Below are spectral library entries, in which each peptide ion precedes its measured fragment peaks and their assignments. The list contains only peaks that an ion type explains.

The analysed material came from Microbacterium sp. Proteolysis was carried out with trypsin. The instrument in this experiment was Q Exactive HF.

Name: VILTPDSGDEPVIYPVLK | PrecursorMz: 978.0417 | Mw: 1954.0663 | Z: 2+
idx	Product m/z	INTENSITY %	label
1	169.133	5	int(PV-CO)
2	185.165	59	a2
3	187.144	5	int(LT-CO)
4	197.128	4	int(PV)
5	213.087	7	int(PD)
6	213.160	100	b2
7	215.138	30	int(LT)
8	260.195	13	y2
9	310.213	7	int(PVI)
10	326.243	28	b3
11	409.279	6	b4-H2O
12	427.292	23	b4
13	456.318	46	y4
14	472.167	15	int(PDSGD)
15	601.210	14	int(PDSGDE)
16	619.383	28	y5
17	732.467	6	y6
18	928.586	27	y8
19	1057.627	7	y9
20	1058.632	7	y9 iso1
21	1172.661	5	y10
22	1316.721	6	y12
23	1528.783	32	y14
$$$$
Confidence: 99%

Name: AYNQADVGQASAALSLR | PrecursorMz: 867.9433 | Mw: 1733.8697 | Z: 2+
idx	Product m/z	INTENSITY %	label
1	175.119	8	y1
2	207.113	10	a2
3	235.108	11	b2
4	243.109	12	int(NQ)
5	788.460	11	y8
6	916.518	11	y9
7	973.548	100	y10
8	1072.600	25	y11
9	1187.632	39	y12
10	1258.666	32	y13
$$$$
Confidence: 99%